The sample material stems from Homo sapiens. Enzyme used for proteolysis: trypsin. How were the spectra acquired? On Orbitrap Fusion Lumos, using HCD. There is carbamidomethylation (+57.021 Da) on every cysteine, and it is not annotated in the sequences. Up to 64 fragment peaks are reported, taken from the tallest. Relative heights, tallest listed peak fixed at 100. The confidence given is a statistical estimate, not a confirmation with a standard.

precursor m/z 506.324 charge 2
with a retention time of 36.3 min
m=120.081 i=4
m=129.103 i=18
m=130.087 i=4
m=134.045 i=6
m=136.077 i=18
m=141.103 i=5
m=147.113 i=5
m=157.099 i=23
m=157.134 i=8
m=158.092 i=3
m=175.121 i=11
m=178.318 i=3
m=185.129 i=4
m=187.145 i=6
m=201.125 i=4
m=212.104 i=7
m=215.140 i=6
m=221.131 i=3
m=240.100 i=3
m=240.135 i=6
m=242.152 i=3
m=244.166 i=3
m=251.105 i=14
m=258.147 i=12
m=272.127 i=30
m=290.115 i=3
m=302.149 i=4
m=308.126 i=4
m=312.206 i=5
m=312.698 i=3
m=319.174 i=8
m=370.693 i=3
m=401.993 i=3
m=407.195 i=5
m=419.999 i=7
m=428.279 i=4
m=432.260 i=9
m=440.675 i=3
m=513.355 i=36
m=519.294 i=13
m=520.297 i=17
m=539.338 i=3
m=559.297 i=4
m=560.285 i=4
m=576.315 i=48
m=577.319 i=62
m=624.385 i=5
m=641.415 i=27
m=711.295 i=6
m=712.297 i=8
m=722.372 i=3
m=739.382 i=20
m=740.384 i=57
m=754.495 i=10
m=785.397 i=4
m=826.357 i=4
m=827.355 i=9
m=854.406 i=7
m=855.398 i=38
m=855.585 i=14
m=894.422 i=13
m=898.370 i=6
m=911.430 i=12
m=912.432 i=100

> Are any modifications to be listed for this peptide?
Negative.

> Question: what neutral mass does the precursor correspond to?
1010.633 Da, found by subtracting 1.00728 from the m/z and multiplying the difference by 2.

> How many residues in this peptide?
It has 9 residues.

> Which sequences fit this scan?
1. VGTLQRLPK: 0.90
2. GVTIQPLKR: 0.10

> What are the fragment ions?
129.103  a2
130.087  y1-NH3
147.113  y1
157.099  b2
240.135  b3-H2O
244.166  y2
258.147  b3
312.698  y5-NH3²⁺
428.279  y7²⁺
513.355  y4
624.385  y5-NH3
641.415  y5
754.495  y6

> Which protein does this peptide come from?
Delta(3,5)-Delta(2,4)-dienoyl-CoA isomerase, mitochondrial (ECH1, Q13011), residues 206 to 214.